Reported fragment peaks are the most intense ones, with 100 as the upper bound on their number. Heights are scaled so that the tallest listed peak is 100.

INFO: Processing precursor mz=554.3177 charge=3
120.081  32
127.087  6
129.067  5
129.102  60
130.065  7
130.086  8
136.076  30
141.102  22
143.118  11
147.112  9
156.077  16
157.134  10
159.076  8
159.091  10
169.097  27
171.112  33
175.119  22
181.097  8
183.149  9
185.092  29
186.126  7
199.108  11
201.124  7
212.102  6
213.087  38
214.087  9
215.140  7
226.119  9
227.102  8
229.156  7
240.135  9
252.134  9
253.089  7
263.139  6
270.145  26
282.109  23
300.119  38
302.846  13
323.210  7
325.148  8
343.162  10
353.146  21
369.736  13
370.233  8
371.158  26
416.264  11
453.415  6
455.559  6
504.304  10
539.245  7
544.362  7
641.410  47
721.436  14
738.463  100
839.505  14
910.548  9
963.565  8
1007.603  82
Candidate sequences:
- LGLPDSAPATPPKQLR, probability 50%
- IGLPDSAPATPPKQLR, probability 50%
The I/L forms fit the peaks equally well.
Interpreted peaks, taking the likeliest candidate: 738.463 = y6; 1007.603 = y9; 641.410 = y5; 300.119 = int PDS; 171.112 = b2; 270.145 = int PAT; 371.158 = int PDSA; 282.109 = int PDS-H2O; 175.119 = y1; 721.436 = y6-NH3; 839.505 = y7; 369.736 = y6++; 143.118 = a2; 416.264 = y3; 504.304 = y9++; 252.134 = int PAT-H2O; 910.548 = y8; 240.135 = int APA; 323.210 = int PPK; 539.245 = int PDSAPA; 544.362 = y4

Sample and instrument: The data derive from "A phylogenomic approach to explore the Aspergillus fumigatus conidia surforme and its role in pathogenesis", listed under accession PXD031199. Sample conditions: material: conidial surface peptides (trypsin shaving); medium: potato dextrose agar. For digestion, trypsin was used. The peptides were measured on Q Exactive HF.